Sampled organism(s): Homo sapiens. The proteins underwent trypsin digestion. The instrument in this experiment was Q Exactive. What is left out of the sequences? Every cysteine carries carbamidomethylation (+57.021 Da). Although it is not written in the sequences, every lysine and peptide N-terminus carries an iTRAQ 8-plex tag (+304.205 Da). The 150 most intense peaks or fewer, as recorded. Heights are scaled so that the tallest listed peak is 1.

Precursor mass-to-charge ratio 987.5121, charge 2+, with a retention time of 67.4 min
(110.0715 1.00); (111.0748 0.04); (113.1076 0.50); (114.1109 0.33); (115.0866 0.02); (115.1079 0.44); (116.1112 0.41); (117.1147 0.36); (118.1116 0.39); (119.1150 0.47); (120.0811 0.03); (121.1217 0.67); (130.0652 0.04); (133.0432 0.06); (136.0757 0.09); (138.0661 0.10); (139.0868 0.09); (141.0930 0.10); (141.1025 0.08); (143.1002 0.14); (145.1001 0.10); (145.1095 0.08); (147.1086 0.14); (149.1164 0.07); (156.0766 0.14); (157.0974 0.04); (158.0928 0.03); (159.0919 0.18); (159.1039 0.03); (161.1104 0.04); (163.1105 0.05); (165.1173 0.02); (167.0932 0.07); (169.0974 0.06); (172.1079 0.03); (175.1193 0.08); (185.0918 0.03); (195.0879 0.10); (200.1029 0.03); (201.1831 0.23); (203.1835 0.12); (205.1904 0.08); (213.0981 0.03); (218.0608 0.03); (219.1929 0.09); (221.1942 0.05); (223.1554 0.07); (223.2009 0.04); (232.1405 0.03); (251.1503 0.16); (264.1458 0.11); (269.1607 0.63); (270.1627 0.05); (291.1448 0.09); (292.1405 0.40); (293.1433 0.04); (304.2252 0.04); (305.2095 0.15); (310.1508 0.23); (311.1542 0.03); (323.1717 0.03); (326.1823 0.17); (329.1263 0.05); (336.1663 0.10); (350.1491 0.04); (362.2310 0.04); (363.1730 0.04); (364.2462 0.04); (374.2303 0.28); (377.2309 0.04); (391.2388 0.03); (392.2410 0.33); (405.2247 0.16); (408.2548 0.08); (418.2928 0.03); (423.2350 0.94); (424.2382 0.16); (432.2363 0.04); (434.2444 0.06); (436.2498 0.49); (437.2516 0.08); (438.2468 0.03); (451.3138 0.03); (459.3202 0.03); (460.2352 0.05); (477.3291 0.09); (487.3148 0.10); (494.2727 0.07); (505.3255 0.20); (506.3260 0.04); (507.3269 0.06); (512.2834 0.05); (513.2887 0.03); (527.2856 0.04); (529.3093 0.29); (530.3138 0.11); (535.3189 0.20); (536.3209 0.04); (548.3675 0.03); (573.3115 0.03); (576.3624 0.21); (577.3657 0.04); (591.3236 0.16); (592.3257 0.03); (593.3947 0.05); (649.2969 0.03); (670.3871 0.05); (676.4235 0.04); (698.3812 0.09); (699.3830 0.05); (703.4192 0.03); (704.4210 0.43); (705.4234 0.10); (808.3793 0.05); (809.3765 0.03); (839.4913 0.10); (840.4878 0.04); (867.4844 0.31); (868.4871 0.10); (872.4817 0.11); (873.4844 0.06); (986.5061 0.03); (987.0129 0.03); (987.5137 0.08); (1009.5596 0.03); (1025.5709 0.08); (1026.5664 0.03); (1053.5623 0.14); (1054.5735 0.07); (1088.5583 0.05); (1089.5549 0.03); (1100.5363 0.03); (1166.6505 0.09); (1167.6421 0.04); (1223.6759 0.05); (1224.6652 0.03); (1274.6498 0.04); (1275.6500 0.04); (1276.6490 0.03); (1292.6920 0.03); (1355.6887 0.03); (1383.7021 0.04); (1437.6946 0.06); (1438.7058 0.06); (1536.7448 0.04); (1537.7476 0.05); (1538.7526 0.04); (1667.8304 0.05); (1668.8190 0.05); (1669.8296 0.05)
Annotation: imm H 110.0715; y4 423.2350; reporter ion 121.1217; y2 269.1607; reporter ion 113.1076; reporter ion 119.1150; reporter ion 115.1079; b4 704.4210; reporter ion 116.1112; int. PGH 292.1405; reporter ion 118.1116; reporter ion 117.1147; b1 392.2410; reporter ion 114.1109; b5 867.4844; b3 576.3624; b2 505.3255; imm W 159.0919; y3 326.1823; y4-18 405.2247; y4 iso1 424.2382; y6 591.3236; y2-18 251.1503; b6 1053.5623; b2-18 487.3148; a5 839.4913; int. GH 195.0879; b4 iso1 705.4234; b5 iso1 868.4871; b7 1166.6505; imm Y 136.0757; a2 477.3291; int. PA-28 141.1025; a6 1025.5709; y5 494.2727; int. GH-28 167.0932; b6 iso1 1054.5735; int. PA 169.0974; imm C(cam) 133.0432; int. CPA 329.1263; y8 808.3793; y2 iso1 270.1627; b8 1223.6759; b9 1383.7021; int. PGH iso1 293.1433; a5 iso1 840.4878; b3 iso1 577.3657; a1 364.2462; b2 iso1 506.3260; imm H iso1 111.0748; int. YW 350.1491; a3 548.3675; int. PAPG 323.1717; y6 iso1 592.3257; int. AQ-28 172.1079; int. AQ 200.1029; a6 iso1 1026.5664; int. GC 218.0608; y8 iso1 809.3765
Possible peptides: {"SIAQYWLGCPAPGHL": "99%"}
Chemical formula: C84[13C]7H136N23[15N]O23S
Theoretical neutral mass: 1973.0136 Da
Error: -2.0 ppm
Share of listed intensity explained: 63%
Bond coverage: 13 of 14
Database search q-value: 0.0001
Protein: Vitronectin (VTN, P04004)
Observed mass: 1973.010 Da
Order not fixed by the main ion series: H14-L15
Probably co-isolated: MVYWTDITEPSIGR (2+), giving y1 175.1193; y2 232.1405; y5 529.3093; b2 535.3189; b3 698.3812; y8 872.4817; y9 987.5137; y10 1088.5583; b6 1100.5363; y12 1437.6946